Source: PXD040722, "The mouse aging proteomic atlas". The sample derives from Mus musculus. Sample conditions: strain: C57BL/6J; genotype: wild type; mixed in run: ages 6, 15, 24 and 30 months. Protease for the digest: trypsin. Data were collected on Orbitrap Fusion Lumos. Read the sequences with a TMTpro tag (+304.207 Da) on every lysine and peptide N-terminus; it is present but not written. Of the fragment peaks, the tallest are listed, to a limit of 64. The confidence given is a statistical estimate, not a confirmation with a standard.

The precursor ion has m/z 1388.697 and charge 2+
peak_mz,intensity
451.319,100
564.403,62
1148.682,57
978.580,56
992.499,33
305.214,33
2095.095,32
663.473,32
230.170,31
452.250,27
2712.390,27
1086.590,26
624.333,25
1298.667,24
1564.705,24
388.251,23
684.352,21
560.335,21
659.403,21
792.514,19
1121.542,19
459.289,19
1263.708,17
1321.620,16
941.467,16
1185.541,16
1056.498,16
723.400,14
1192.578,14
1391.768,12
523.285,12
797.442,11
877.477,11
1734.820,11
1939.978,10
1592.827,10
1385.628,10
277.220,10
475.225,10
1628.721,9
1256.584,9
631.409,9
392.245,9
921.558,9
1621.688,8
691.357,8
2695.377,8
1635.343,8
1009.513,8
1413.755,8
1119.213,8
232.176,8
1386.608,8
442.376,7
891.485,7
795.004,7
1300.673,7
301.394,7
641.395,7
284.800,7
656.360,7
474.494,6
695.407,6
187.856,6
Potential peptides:
1. M[+15.9949]ATVW[+31.9898]DEAEQDGIGEEVLK (prob. 0.90)
Monoisotopic mass: 2775.3770 Da; Share of listed intensity explained: 66%; Measured neutral mass: 2775.379 Da
Assigned peaks: 305.214 (whole tag), 451.319 (y1), 452.250 (b1), 459.289 (b2-CH4SO), 523.285 (b2), 560.335 (b3-CH4SO), 564.403 (y2), 624.333 (b3), 659.403 (b4-CH4SO), 663.473 (y3), 695.407 (a4), 723.400 (b4), 792.514 (y4), 877.477 (b5-CH4SO), 921.558 (y5), 941.467 (b5), 978.580 (y6), 992.499 (b6-CH4SO), 1056.498 (b6), 1121.542 (b7-CH4SO), 1148.682 (y8), 1185.541 (b7), 1192.578 (b8-CH4SO), 1256.584 (b8), 1263.708 (y9), 1321.620 (b9-CH4SO), 1385.628 (b9), 1391.768 (y10), 1564.705 (b11-CH4SO), 1628.721 (b11), 1734.820 (b13-CH4SO)